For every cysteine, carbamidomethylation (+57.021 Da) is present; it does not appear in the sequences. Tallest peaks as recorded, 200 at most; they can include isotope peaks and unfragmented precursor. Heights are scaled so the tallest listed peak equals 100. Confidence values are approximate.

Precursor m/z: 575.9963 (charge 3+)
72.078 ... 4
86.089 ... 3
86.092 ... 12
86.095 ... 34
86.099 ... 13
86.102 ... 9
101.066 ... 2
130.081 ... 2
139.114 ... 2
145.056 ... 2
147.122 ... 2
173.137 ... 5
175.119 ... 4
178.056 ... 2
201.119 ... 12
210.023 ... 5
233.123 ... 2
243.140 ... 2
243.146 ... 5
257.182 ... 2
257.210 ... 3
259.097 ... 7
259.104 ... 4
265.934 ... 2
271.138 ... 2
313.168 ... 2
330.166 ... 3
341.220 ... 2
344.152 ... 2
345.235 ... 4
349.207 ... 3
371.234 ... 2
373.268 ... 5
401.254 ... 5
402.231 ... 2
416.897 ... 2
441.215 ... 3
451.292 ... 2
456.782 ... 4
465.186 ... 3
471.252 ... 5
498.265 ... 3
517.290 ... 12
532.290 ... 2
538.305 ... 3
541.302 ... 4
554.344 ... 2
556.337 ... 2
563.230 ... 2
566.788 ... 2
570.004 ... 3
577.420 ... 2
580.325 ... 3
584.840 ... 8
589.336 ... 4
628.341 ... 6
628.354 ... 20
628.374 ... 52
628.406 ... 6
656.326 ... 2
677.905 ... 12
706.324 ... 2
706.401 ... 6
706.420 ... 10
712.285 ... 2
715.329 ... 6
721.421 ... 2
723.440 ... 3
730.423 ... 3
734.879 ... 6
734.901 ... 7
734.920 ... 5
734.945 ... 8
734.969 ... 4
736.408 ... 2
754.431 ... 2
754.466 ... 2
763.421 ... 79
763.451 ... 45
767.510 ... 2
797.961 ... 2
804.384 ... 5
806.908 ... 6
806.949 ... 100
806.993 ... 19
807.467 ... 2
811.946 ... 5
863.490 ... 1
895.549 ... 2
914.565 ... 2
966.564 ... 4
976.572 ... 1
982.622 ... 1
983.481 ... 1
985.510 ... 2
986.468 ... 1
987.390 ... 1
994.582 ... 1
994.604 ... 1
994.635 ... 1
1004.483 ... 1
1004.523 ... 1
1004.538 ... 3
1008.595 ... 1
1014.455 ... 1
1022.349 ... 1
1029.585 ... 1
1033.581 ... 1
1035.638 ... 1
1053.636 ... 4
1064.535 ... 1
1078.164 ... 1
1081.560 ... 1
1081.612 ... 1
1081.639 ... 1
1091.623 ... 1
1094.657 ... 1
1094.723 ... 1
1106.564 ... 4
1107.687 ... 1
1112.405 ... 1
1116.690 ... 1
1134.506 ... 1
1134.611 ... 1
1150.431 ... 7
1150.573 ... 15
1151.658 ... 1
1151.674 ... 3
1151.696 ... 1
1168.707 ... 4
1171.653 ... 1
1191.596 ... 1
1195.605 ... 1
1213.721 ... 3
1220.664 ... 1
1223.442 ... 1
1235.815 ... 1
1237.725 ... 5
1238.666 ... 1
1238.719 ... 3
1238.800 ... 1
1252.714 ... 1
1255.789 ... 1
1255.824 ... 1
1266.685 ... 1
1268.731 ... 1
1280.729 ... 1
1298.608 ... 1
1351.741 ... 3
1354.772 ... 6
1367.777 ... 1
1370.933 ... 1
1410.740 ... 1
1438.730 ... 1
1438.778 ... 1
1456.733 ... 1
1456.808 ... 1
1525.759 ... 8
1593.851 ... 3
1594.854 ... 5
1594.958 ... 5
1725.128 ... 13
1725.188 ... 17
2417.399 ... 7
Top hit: ISGGGVSGQAGALRLGVAR (very strong)
Modified residues: none | Chemical formula: C72H128N26O23 | Backbone bonds with an ion: 10 of 18 | Protein: Small ribosomal subunit protein uS9 (rpsI, A0A927GNM4) | Observed mass: 1724.967 Da | Order not shown by the fragments: Q9-A10, G11-A18
Fragment assignments: 72.078 V immonium, 86.095 L/I immonium, 175.119 y(1), 201.119 b(2), 259.104 SGGG internal, 271.138 GGGV internal, 341.220 LGVA internal, 456.782 y(9)²⁺, 471.252 b(6), 556.337 y(11)²⁺, 584.840 y(12)²⁺, 628.374 y(13)²⁺, 677.905 y(14)²⁺, 706.401 y(15)²⁺, 734.920 y(16)²⁺, 754.431 y(17)-H2O²⁺, 763.421 y(17)²⁺, 806.949 y(18)²⁺, 863.490 p²⁺, 895.549 y(9)-NH3, 966.564 y(10)-NH3, 1094.657 y(11)-NH3, 1151.674 y(12)-NH3, 1168.707 y(12), 1237.725 y(13)-H2O, 1238.719 y(13)-H2O M+1, 1354.772 y(14), 1594.854 y(18)-H2O

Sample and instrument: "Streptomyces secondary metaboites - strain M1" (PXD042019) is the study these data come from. Organism: Streptomyces globisporus. Sample conditions: strain: M1 (rhizosphere isolate); material: mycelium (intracellular proteins); time: 3 days; extract: tryptic/Lys-C peptides of TCA-precipitated protein. Protease: trypsin. The instrument in this experiment was TripleTOF 5600.